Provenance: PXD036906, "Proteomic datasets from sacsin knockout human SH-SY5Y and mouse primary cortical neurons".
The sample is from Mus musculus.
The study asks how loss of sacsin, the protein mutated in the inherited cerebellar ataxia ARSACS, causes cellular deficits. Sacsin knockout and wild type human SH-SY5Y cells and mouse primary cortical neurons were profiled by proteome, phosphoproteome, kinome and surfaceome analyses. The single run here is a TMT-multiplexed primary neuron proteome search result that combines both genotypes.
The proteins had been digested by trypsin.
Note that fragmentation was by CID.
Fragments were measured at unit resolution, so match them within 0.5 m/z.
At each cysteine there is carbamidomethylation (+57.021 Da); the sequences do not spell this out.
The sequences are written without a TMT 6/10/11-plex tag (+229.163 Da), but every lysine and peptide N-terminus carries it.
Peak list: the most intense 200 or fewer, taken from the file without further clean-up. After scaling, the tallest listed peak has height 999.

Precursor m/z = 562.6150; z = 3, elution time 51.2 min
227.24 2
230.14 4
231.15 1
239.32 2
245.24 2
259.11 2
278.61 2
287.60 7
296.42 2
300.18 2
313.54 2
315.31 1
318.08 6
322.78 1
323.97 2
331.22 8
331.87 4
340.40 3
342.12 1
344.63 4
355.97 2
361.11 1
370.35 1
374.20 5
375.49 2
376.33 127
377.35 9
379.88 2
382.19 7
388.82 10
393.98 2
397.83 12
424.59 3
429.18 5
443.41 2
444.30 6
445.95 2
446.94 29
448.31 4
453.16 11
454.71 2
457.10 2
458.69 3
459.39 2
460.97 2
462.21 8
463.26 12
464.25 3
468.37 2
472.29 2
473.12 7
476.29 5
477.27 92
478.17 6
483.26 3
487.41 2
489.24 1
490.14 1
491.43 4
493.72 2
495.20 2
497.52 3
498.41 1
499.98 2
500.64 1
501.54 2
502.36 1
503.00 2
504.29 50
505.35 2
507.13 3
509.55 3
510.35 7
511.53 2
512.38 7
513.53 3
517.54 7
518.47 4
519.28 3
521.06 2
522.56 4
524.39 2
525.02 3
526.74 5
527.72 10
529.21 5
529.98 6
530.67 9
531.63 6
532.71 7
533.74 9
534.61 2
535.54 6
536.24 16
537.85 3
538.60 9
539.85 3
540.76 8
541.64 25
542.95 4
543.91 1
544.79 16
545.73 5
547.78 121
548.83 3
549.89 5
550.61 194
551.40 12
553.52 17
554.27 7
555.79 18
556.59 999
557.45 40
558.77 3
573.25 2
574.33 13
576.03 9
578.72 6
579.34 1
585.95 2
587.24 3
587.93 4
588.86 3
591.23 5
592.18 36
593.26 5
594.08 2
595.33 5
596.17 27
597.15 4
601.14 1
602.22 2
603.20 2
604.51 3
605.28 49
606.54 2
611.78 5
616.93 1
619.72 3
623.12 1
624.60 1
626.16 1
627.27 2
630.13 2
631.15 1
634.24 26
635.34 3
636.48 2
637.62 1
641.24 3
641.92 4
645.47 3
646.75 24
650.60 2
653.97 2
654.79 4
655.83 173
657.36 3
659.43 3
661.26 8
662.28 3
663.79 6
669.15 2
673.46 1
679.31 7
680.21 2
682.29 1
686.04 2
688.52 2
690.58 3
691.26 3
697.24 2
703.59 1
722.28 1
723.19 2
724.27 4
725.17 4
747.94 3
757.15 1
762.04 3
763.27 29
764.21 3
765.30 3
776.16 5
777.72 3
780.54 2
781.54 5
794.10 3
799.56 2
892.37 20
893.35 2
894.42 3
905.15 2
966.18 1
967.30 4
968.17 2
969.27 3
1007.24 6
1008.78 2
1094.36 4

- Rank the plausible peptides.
  MSSVEEDSDTK
Probability: 99%

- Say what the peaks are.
  376.33 → y1
377.35 → y1 13C
446.94 → b6^2+
477.27 → y2
478.17 → y2 13C
504.29 → b7^2+
547.78 → b8^2+
556.59 → prec-18^3+
592.18 → y3
593.26 → y3 13C
596.17 → b9-18^2+
605.28 → b9^2+
634.24 → b4
635.34 → b4 13C
646.75 → b10-18^2+
655.83 → b10^2+
763.27 → b5
764.21 → b5 13C
892.37 → b6
893.35 → b6 13C